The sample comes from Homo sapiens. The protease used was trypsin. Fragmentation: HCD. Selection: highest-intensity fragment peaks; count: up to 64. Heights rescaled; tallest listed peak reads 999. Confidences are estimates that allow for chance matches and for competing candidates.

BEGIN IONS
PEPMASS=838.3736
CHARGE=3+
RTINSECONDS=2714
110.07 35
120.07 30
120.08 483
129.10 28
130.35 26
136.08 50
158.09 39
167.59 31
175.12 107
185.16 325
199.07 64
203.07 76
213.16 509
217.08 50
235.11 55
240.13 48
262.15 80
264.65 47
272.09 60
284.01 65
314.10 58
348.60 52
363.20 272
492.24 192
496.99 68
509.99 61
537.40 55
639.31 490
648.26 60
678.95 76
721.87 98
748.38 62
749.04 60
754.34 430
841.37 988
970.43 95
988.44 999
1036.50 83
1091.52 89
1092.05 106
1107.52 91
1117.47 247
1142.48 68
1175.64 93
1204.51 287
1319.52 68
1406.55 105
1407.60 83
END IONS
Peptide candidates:
1. LVVGTYDSSNASDSEFSDFETSR (confident)
Calculated monoisotopic mass: 2512.0878 Da; Share of listed intensity explained: 83%; Backbone bonds with an ion: 15 of 22; From protein: Coiled-coil domain-containing protein 8 (CCDC8, Q9H0W5); Location: 92-114; Protein's organism: Homo sapiens; Neutral mass: 2512.099 Da; Residues whose order the peaks leave open: L1-V2, V3-D7, S8-N10
Assignments:
ion	m/z
Imm-F	120.08
Imm-Y	136.08
y1-NH3	158.09
y1	175.12
a2	185.16
int. SE-H2O	199.07
int. DS	203.07
b2	213.16
int. SE	217.08
int. FS	235.11
y2	262.15
y3	363.20
y4	492.24
y5	639.31
b7	748.38
y6	754.34
y7	841.37
y8-H2O	970.43
y8	988.44
b10	1036.50
b11	1107.52
y9	1117.47
y21-NH3^2	1142.48
y10	1204.51
y11	1319.52
y12	1406.55